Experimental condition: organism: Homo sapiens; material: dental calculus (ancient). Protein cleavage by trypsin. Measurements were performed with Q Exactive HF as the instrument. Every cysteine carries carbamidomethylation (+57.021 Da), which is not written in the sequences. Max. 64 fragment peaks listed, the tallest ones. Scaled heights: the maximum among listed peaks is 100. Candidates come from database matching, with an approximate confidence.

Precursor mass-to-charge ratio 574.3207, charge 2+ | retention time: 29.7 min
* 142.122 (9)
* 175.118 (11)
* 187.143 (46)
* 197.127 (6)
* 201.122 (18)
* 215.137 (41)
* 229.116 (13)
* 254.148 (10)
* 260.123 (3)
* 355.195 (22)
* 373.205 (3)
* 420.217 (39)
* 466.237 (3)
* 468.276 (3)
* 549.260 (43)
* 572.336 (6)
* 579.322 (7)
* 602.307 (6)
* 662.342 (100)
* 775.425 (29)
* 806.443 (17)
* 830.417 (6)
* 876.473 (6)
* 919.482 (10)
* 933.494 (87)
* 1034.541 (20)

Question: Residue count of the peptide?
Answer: Number of residues: 11.

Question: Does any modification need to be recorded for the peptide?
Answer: None.

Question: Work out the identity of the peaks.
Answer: 175.118: y1, 420.217: y4, 549.260: y5, 662.342: y6, 775.425: y7, 876.473: y8, 933.494: y9, 1034.541: y10, 215.137: b2, 373.205: b4, 197.127: b2-H2O, 254.148: b3-H2O, 355.195: b4-H2O, 468.276: b5-H2O, 187.143: a2, 260.123: int. TGT

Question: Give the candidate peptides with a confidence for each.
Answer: LTGTILEGSTR (near certain)